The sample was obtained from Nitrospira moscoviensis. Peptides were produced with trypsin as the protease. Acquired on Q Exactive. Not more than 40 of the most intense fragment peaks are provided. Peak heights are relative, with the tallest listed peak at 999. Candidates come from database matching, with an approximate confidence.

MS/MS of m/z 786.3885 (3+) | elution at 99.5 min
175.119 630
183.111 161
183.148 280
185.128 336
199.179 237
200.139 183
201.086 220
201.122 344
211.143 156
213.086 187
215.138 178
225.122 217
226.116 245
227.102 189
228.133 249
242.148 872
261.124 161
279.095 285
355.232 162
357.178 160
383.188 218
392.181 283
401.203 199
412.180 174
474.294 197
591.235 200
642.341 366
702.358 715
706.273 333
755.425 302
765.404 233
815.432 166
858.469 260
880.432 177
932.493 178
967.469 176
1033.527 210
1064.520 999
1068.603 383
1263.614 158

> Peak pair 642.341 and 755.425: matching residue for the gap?
The step is 113.084; leucine or isoleucine (L/I) has residue mass 113.084 and matches it.

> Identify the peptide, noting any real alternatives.
IQISEALYDIM[+15.9949]PSDYQDLVK
P(correct): 99%

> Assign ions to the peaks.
{"y9": 1064.520, "b2": 242.148, "b6": 642.341, "b7": 755.425, "internal LYD": 392.181, "y6": 765.404, "b2-NH3": 225.122, "internal PSDYQ": 591.235, "internal ISEA": 401.203, "y4": 474.294, "y7": 880.432, "y8": 967.469, "b3": 355.232}

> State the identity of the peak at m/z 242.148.
At m/z 242.148 the ion is b2, which denotes the first 2 residues (IQ), charge 1+.

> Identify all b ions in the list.
b2, b3, b6 and b7.

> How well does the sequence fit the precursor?
Theory gives m/z 786.3909; the error is then -3.0 ppm.

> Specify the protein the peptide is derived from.
Pyruvate:ferredoxin oxidoreductase, beta subunit (porB, A0A0K2G8G1), residues 6 to 25.